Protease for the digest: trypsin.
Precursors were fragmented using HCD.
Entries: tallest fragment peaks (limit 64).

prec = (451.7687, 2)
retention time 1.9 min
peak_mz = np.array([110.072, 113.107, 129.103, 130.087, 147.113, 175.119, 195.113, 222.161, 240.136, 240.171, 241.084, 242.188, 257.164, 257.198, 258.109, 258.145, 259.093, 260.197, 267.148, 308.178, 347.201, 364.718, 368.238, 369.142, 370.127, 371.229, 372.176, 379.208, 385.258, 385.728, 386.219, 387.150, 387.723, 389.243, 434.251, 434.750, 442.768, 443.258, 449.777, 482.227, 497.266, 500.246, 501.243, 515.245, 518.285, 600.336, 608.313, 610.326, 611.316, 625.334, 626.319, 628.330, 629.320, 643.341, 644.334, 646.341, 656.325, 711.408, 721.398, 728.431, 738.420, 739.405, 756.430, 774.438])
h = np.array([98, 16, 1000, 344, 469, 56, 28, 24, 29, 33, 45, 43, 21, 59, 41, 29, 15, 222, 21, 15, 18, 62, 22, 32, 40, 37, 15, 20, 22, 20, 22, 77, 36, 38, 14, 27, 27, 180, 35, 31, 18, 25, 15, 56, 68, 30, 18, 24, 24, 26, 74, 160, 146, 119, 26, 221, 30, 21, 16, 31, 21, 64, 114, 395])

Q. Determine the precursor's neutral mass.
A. It comes to 901.523 Da, via (m/z − 1.00728) × 2.

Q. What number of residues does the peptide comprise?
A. 7 residues in total.

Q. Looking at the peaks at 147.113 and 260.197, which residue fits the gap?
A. The gap is 113.084, which matches leucine or isoleucine (L/I), residue mass 113.084.

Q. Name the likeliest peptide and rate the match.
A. KKQEELK (confidence 99%)

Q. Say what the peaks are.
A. y1-H2O 129.103 | y1 147.113 | y6 774.438 | y1-NH3 130.087 | y2 260.197 | y5 646.341 | precursor-NH3²⁺ 443.258 | y5-H2O 628.330 | y5-NH3 629.320 | b5 643.341 | b6 756.430 | QEE internal 387.150 | b5-NH3 626.319 | y4 518.285 | b6-NH3 739.405 | b2 257.198 | KQEE internal 515.245 | EE-H2O internal 241.084 | y2-H2O 242.188 | QE internal 258.109 | y3 389.243 | y3-H2O 371.229 | y6²⁺ 387.723 | b2-NH3 240.171 | QEE-H2O internal 369.142 | a6 728.431 | precursor-H2O²⁺ 442.768 | b5-H2O 625.334 | b3 385.258 | b6-H2O 738.420 | y6-NH3²⁺ 379.208 | EEL internal 372.176 | EE internal 259.093